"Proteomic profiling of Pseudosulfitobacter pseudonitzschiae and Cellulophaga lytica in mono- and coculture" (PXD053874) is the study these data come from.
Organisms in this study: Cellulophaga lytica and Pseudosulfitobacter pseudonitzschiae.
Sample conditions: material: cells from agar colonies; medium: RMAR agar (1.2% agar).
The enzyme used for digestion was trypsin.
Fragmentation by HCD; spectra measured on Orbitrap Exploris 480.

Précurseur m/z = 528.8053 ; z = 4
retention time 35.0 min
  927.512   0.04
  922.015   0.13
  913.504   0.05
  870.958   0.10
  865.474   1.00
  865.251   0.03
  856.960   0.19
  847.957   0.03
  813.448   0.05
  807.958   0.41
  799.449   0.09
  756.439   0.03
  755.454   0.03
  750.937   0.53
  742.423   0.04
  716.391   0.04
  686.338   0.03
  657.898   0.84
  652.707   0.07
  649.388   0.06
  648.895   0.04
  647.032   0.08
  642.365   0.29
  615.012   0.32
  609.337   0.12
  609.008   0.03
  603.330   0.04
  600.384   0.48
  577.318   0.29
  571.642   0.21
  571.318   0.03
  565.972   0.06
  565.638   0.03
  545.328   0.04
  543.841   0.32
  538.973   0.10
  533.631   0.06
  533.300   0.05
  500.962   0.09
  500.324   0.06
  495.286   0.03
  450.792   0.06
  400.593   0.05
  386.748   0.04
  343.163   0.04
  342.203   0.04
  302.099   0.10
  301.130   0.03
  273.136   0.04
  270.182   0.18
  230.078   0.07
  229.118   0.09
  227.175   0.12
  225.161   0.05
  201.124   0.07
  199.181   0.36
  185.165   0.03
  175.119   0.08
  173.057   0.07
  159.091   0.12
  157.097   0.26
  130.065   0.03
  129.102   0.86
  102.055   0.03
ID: GVLLDNWDLSVKRATAVVR
Chance of being right: 99%
Modified residues: none; Precursor mass error: +3.3 ppm; Intensity explained: 81%; Backbone bonds with an ion: 12 of 18; Protein match: OmpA/MotB domain protein (Celly_2774, F0RB14); Position in protein: 206-224; Taxon: Cellulophaga lytica; Neutral mass: 2111.192 Da; Residues the ladder does not order: G1-V2, R13-V18
Peak labels:
865.47  y15^2
129.10  a2
657.90  y12^2
750.94  y13^2
600.38  y11^2
807.96  y14^2
199.18  int LL-CO
543.84  y10^2
615.01  y16^3
577.32  y15^3
157.10  b2
856.96  y15-NH3^2
270.18  b3
922.02  y16^2
227.18  int LL
159.09  imm W
538.97  y14^3
229.12  int LD
799.45  y14-NH3^2
500.96  y13^3
175.12  y1
230.08  int DN
652.71  y17^3
201.12  int LS
500.32  y9^2
450.79  y8^2
649.39  y12-NH3^2
913.50  y16-NH3^2
400.59  y11^3
273.14  int NW-CO
648.90  y12-H2O^2
343.16  int LDN
386.75  y7^2
742.42  y13-NH3^2
342.20  int LLD
755.45  y7-NH3
301.13  int NW